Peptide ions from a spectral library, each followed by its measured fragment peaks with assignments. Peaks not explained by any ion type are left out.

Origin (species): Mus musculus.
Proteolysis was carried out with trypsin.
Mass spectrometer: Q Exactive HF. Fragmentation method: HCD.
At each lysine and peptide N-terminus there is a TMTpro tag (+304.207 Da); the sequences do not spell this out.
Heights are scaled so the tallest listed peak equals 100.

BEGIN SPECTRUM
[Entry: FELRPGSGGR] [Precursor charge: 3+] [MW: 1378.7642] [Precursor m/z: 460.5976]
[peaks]
112.088, 18% immonium R-NH3
120.082, 15% immonium F
157.109, 3% y1-H2O
158.093, 11% y1-NH3
175.120, 21% y1
242.114, 3% int PGS
265.639, 9% y6²⁺
270.194, 3% int LR
272.136, 3% y3-NH3
305.215, 4% tag ion
376.195, 5% y4
400.232, 42% y8²⁺
424.289, 5% a1
425.761, 4% b4²⁺
433.217, 15% y5
452.285, 19% b1
512.260, 5% y6-H2O
513.244, 12% y6-NH3
530.271, 100% y6
553.334, 7% a2
581.328, 29% b2
669.346, 11% y7-NH3
694.417, 4% b3
782.431, 17% y8-NH3
911.474, 24% y9-NH3
END SPECTRUM
Certainty: 99%

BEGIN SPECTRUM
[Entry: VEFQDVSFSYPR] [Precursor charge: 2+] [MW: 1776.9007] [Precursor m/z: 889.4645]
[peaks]
120.082, 14% immonium F
136.076, 16% immonium Y
158.093, 3% y1-NH3
175.120, 4% y1
255.146, 26% y2-NH3
272.173, 20% y2
305.215, 22% tag ion
376.289, 6% a1
404.285, 18% b1
418.210, 5% y3-NH3
435.238, 4% y3
520.207, 4% int EFQD
533.329, 18% b2
669.337, 4% y5
680.398, 7% b3
756.370, 15% y6
808.455, 5% b4
855.440, 100% y7
923.481, 28% b5
1022.551, 5% b6
1245.595, 29% y10
1325.685, 4% b9-H2O
1374.633, 16% y11
END SPECTRUM
Certainty: 99%

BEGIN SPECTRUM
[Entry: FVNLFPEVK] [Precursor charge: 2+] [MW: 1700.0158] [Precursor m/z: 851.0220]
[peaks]
120.082, 4% immonium F
214.119, 4% int VN
227.104, 6% int PE
228.136, 1% int NL
305.215, 16% tag ion
326.172, 5% int PEV
327.204, 3% int VNL
374.172, 3% int FPE
375.205, 3% int NLF
424.289, 20% a1
451.322, 37% y1
452.285, 55% b1
474.273, 2% int VNLF
523.359, 7% a2
550.391, 20% y2
551.354, 26% b2
637.403, 5% a3
661.425, 2% y3-H2O
665.398, 67% b3
679.434, 3% y3
750.488, 21% a4
758.477, 3% y4-H2O
776.488, 100% y4
778.483, 61% b4
897.557, 18% a5
908.525, 3% b5-NH3
923.558, 23% y5
925.552, 42% b5
1036.643, 5% y6
1123.650, 2% a7
1150.685, 4% y7
1151.645, 6% b7
1249.751, 2% y8
1250.717, 3% b8
END SPECTRUM
Certainty: 99%

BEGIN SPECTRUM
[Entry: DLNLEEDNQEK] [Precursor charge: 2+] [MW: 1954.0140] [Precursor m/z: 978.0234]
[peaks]
305.216, 43% tag ion
420.243, 98% b1
451.322, 88% y1
533.329, 35% b2
580.366, 34% y2
619.378, 11% a3
647.372, 100% b3
691.398, 12% y3-NH3
732.463, 11% a4
760.458, 35% b4
822.470, 56% y4
889.500, 49% b5
937.496, 19% y5
969.509, 11% prec-NH3²⁺
1018.546, 18% b6
1066.540, 30% y6
1133.570, 39% b7
1195.584, 29% y7
1308.669, 10% y8
1504.714, 31% b10
END SPECTRUM
Certainty: 99%

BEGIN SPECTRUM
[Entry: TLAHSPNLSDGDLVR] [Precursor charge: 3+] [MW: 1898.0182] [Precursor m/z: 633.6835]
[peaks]
110.072, 98% immonium H
157.098, 2% int SP-CO
158.093, 3% y1-NH3
167.082, 4% int SP-H2O
175.120, 21% y1
184.109, 2% int PN-CO
185.093, 2% int SP
209.105, 1% int AH
212.104, 13% int PN
225.099, 5% int HS
257.162, 2% y2-NH3
274.189, 2% y2
280.167, 2% y5²⁺
286.141, 2% int GDL
288.084, 1% int DGD
299.136, 1% int SPN
305.216, 2% tag ion
325.189, 3% int PNL
364.227, 16% b4²⁺
387.273, 27% y3
406.265, 12% b1
407.743, 9% b5²⁺
456.270, 1% b6²⁺
491.354, 2% a2
501.339, 5% b2-H2O
502.300, 1% y4
504.286, 2% b7-H2O²⁺
513.291, 2% b7²⁺
519.350, 29% b2
543.286, 2% y10²⁺
559.323, 41% y5
562.392, 7% a3
590.387, 100% b3
646.326, 2% y12-H2O²⁺
674.351, 8% y6
699.453, 7% a4
727.448, 11% b4
747.884, 1% b12-H2O²⁺
761.384, 27% y7
814.479, 5% b5
874.468, 17% y8
971.485, 6% y9-NH3
988.513, 16% y9
1068.545, 2% y10-NH3
1085.565, 45% y10
1172.597, 12% y11
1291.641, 2% y12-H2O
END SPECTRUM
Certainty: 99%